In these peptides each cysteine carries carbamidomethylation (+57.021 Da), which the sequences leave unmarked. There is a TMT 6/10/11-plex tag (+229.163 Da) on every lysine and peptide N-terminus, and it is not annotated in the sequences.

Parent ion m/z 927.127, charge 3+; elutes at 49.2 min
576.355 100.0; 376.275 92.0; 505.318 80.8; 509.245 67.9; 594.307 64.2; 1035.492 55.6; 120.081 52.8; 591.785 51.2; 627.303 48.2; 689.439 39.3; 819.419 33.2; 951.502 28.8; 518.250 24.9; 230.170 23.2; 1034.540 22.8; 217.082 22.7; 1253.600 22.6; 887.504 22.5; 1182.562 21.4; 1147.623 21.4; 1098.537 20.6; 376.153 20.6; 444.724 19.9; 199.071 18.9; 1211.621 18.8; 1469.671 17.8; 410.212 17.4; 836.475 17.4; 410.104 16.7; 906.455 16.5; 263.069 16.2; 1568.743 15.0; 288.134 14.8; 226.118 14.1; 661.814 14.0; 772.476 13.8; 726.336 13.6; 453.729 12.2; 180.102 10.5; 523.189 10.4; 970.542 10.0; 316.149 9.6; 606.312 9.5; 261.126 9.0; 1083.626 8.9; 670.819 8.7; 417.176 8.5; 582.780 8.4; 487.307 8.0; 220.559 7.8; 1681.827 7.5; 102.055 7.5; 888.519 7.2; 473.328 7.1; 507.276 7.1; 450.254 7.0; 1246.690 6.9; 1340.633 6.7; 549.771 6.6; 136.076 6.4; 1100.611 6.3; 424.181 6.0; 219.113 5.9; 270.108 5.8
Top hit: GYGSPQSEFASEVLM(ox)DM(ox)LAEK
Match probability: 99%
PTMs: oxidation on M15 and oxidation on M17 | Molecular formula: C115[13C]8H193N25[15N]2O41S2 | Calculated mass: 2778.3498 Da | Matched intensity: 73% | Cleavages seen: 18 of 20 | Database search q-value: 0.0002 | Measured neutral mass: 2778.359 Da
Labelled peaks: 102.055 (E immonium); 120.081 (F immonium); 136.076 (Y immonium); 199.071 (int SE-H2O); 217.082 (int SE); 219.113 (int FA); 226.118 (int PQ); 230.170 (intact tag); 261.126 (int LM(ox)); 263.069 (int M(ox)D); 316.149 (int SEV); 376.153 (int LM(ox)D); 376.275 (y1); 410.104 (int M(ox)DM(ox)); 450.254 (b2); 487.307 (y2-H2O); 505.318 (y2); 507.276 (b3); 523.189 (int LM(ox)DM(ox)); 549.771 (y7^2); 576.355 (y3); 594.307 (b4); 606.312 (y8^2); 689.439 (y4); 772.476 (y5-CH4SO); 819.419 (b6); 836.475 (y5); 887.504 (y6-CH4SO); 906.455 (b7); 951.502 (y6); 1034.540 (y7-CH4SO); 1035.492 (b8); 1098.537 (y7); 1147.623 (y8-CH4SO); 1182.562 (b9); 1211.621 (y8); 1246.690 (y9-CH4SO); 1253.600 (b10); 1340.633 (b11); 1469.671 (b12); 1568.743 (b13); 1681.827 (b14)

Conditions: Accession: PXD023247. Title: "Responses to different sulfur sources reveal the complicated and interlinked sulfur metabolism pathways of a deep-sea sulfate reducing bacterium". Organism of origin: Oceanidesulfovibrio marinus. Conditions of this sample: run type: fraction series; strain: CS1; material: cells. Proteins were proteolysed with trypsin. MS2 spectra: HCD, acquired on Q Exactive Plus.